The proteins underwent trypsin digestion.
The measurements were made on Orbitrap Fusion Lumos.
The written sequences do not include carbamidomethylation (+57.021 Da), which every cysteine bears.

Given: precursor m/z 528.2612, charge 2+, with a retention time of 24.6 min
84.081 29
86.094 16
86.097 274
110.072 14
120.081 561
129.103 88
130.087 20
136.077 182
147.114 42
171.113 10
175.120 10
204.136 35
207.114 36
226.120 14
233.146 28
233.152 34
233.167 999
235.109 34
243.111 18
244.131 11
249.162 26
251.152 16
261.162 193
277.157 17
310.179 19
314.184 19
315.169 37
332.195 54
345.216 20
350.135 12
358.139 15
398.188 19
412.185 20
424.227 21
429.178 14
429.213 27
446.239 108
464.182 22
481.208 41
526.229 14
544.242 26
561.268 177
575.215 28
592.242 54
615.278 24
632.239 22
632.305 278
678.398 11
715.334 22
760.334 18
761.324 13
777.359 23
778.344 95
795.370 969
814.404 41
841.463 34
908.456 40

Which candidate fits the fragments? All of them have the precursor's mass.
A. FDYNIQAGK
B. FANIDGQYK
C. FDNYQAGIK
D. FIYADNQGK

Select D (FIYADNQGK). Totals of matched b and y ions: 3 for A, 5 for B, 2 for C and 11 for D.

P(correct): 99%
Explained peaks:
147.114,y1
204.136,y2
332.195,y3
446.239,y4
561.268,y5
632.305,y6
795.370,y7
398.188,y7(2+)
908.456,y8
261.162,b2
424.227,b3
129.103,y1-H2O
130.087,y1-NH3
314.184,y3-H2O
315.169,y3-NH3
429.213,y4-NH3
544.242,y5-NH3
615.278,y6-NH3
777.359,y7-H2O
778.344,y7-NH3
233.167,a2
207.114,internal YA-CO
235.109,internal YA
243.111,internal NQ
249.162,internal IY-CO
277.157,internal IY
350.135,internal YAD
358.139,internal DNQ
429.178,internal ADNQ
464.182,internal YADN
84.081,immonium K-NH3
86.097,immonium L/I
120.081,immonium F
136.077,immonium Y